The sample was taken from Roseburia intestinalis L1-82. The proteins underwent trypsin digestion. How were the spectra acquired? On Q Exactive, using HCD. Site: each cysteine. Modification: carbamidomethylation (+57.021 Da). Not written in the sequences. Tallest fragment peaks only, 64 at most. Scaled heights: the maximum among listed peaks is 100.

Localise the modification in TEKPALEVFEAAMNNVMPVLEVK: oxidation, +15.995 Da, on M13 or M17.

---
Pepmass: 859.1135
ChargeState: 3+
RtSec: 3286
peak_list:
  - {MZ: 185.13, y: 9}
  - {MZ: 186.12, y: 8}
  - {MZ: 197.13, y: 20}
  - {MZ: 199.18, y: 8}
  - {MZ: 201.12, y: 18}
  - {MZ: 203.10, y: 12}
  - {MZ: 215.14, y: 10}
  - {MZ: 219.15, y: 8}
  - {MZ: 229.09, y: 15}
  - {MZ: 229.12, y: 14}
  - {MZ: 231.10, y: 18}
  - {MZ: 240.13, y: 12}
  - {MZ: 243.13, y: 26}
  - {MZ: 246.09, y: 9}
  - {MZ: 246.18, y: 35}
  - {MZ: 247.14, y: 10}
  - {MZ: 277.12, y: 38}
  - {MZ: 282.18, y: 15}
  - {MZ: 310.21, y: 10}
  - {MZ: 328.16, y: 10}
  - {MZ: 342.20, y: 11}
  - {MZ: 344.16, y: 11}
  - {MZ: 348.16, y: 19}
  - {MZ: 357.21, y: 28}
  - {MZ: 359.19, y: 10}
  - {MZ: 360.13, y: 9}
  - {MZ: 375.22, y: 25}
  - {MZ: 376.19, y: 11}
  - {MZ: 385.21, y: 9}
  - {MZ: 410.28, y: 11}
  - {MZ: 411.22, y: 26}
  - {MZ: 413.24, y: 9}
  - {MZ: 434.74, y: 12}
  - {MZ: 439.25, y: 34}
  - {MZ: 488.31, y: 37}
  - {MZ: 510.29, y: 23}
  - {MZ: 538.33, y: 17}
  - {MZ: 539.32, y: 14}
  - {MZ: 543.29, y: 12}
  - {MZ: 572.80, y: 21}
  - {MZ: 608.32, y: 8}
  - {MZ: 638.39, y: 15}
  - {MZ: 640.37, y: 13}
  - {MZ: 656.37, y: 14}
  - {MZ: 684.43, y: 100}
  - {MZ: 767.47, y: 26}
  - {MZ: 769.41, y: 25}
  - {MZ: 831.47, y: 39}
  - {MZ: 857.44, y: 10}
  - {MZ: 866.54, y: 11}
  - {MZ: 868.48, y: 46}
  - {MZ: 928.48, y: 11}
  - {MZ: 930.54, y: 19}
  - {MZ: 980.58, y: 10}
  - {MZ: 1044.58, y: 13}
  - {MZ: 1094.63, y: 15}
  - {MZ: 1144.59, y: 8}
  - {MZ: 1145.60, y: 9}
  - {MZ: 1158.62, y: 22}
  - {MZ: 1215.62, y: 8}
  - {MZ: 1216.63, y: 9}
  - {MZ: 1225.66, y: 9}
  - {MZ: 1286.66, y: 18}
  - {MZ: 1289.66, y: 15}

For y7 at 831.47, y8 at 930.54 and y10 at 1158.62, M17 gives a match and placement on M13 gives none. Modified at M17: TEKPALEVFEAAMNNVM[Oxidation]PVLEVK.

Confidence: firm
Peak assignments:
246.18	y2
375.22	y3
488.31	y4
684.43	y6
831.47	y7
930.54	y8
1044.58	y9
1158.62	y10
1289.66	y11
231.10	b2
359.19	b3
640.37	b6
769.41	b7
385.21	b7^2+
868.48	b8
434.74	b8^2+
1144.59	b10
572.80	b10^2+
1215.62	b11
608.32	b11^2+
1286.66	b12
357.21	y3-18
767.47	y7-64
866.54	y8-64
980.58	y9-64
1094.63	y10-64
1225.66	y11-64
203.10	a2
185.13	int. AL
197.13	int. PV
201.12	int. EV-28
215.14	int. LE-28
219.15	int. VF-28
229.09	int. NN
229.12	int. EV
243.13	int. LE
246.09	int. MN
247.14	int. VF
277.12	int. FE
282.18	int. PAL
310.21	int. PVL
328.16	int. NNV
342.20	int. LEV
344.16	int. VM[Oxidation]P
348.16	int. FEA
360.13	int. MNN
376.19	int. EVF
410.28	int. KPAL
411.22	int. PALE
413.24	int. ALEV
439.25	int. PVLE
510.29	int. PALEV
538.33	int. PVLEV
1145.60	b10 M+1
1216.63	b11 M+1